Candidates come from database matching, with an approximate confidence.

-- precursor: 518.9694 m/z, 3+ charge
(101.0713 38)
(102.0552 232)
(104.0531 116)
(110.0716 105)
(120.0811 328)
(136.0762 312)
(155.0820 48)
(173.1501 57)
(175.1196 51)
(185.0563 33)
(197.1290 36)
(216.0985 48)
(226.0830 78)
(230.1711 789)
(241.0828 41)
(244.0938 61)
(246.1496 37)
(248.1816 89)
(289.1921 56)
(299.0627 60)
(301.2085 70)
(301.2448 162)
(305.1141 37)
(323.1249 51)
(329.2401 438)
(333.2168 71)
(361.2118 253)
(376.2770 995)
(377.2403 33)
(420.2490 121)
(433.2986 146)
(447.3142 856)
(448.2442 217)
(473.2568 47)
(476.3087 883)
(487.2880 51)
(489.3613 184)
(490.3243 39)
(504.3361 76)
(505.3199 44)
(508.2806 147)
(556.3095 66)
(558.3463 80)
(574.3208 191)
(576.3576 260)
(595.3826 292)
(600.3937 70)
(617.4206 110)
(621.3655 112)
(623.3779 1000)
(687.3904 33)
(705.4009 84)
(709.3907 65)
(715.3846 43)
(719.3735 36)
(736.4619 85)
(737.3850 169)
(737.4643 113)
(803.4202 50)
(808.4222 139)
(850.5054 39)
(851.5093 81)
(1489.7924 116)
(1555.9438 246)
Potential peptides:
#1 (tmt)-VFFINEEAK(tmt) (prob. 99%)
Monoisotopic mass: 1553.8859 Da | Mass error: +0.3 ppm | Intensity explained: 61% | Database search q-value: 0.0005
Annotated peaks: 102.0552 -> E immonium | 120.0811 -> F immonium | 216.0985 -> int. NE-CO | 226.0830 -> int. NE-H2O | 230.1711 -> tag ion | 244.0938 -> int. NE | 301.2448 -> a_1 | 329.2401 -> b_1 | 376.2770 -> y_1 | 447.3142 -> y_2 | 476.3087 -> b_2 | 558.3463 -> y_3-H2O | 576.3576 -> y_3 | 595.3826 -> a_3 | 623.3779 -> b_3 | 687.3904 -> y_4-H2O | 705.4009 -> y_4 | 736.4619 -> b_4 | 850.5054 -> b_5

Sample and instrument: Origin (species): Homo sapiens. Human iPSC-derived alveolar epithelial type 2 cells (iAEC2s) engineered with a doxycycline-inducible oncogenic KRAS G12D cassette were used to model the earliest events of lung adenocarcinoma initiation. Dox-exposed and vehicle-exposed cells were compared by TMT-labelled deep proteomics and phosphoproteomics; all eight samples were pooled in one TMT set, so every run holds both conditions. The sample: strain: iPSC line with NKX2-1 GFP and SFTPC tdTomato reporters; material: iPSC-derived alveolar epithelial type 2 cells; genotype: doxycycline-inducible KRAS G12D in AAVS1; extract: whole proteome; tmt mix: doxycycline vs vehicle. The digestion used trypsin. Spectra were acquired on Q Exactive HF-X. Processing: isotope clusters collapsed and converted to charge 1; other peaks left as measured.